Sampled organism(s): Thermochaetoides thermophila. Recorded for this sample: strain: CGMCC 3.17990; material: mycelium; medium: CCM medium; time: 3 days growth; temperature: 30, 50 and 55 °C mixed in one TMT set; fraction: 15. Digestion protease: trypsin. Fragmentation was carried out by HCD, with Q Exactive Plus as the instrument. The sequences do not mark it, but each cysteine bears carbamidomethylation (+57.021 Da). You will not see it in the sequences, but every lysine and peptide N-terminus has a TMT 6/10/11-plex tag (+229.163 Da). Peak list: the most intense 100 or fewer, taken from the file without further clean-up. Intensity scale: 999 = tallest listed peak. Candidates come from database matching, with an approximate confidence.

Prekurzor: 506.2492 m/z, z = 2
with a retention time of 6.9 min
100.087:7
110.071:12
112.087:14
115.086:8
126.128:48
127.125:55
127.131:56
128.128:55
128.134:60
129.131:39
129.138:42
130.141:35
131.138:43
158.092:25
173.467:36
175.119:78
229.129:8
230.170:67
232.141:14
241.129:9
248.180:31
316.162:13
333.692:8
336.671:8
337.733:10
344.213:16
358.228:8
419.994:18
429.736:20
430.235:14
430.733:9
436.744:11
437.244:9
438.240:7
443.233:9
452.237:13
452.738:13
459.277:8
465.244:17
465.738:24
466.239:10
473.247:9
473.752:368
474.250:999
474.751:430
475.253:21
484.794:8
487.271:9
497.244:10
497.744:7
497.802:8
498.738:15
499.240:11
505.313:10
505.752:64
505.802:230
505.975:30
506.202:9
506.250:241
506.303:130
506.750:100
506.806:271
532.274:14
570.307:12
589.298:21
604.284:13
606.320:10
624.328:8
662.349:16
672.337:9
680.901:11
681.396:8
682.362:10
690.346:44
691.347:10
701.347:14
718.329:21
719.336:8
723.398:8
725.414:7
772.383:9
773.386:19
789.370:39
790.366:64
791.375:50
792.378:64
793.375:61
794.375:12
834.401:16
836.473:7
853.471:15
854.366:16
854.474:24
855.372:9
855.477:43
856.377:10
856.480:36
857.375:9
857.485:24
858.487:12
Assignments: imm(R-NH3) = 112.087, tag reporter = 126.128, tag reporter = 127.125, tag reporter = 127.131, tag reporter = 128.128, tag reporter = 128.134, tag reporter = 129.131, tag reporter = 129.138, tag reporter = 130.141, tag reporter = 131.138, y1-NH3 = 158.092, y1 = 175.119, intact tag = 230.170, b1 = 344.213, y5-CH4SO = 473.247, prec-CH4SO++ = 474.250, prec-CH4SO++ iso1 = 474.751, prec-CH4SO++ iso2 = 475.253, prec-H2O++ = 497.244, prec-H2O++ iso1 = 497.744, prec++ = 506.250, prec++ iso1 = 506.750, b3 = 532.274, b4 = 589.298, y6-CH4SO = 604.284, a5 = 662.349, b5-H2O = 672.337, b5 = 690.346, b5 iso1 = 691.347, b6-CH4SO = 773.386
Possible identities:
1. NMGGTM(+15.99)R 90%
Mods: oxidation on M6
Theoretical neutral mass: 1010.4840 Da
Mass error: -0.2 ppm
Intensity explained: 55%
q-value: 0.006
Measured neutral mass: 1010.484 Da
Order not fixed by the main ion series: M2-G3